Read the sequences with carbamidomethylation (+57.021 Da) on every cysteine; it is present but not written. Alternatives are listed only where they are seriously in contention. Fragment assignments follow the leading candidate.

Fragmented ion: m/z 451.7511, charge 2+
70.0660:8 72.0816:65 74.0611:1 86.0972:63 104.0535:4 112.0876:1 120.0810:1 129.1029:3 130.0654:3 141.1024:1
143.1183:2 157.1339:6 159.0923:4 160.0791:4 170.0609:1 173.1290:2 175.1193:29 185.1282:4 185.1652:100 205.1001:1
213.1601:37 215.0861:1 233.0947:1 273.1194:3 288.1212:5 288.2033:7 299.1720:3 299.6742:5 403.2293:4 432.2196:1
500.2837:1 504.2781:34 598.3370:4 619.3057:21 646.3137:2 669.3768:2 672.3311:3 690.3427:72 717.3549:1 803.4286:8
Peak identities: y1 +R = 175.1193 | y3 +LD = 403.2293 | y4 +T = 504.2781 | y5 +D = 619.3057 | y6 +A = 690.3427 | y7 +L = 803.4286 | b2 +VL = 213.1601 | y2-NH3 = 273.1194 | y6-H2O = 672.3311 | a2 = 185.1652 | internal LA-CO = 157.1339 | internal LA = 185.1282 | internal ADT = 288.1212 | imm. V = 72.0816 | imm. T = 74.0611 | imm. L/I = 86.0972 | imm. R-NH3 = 112.0876
Assignment: VLADTLDR
Confidence in the match: 99%
Modified residues: none; Molecular formula: C38H67N11O14; Theoretical neutral mass: 901.4869 Da; Mass error: +0.8 ppm; Intensity explained: 87%; Backbone bonds with an ion: 6 of 7; From protein: Isocitrate dehydrogenase [NADP] (icd, Q0RKL6); Protein positions: 626-633; Protein's organism: Frankia alni

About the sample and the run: Sample origin: Frankia alni ACN14a. Sample conditions: strain: ACN14a. Proteins were subjected to digestion with trypsin. The measurements were made on Q Exactive.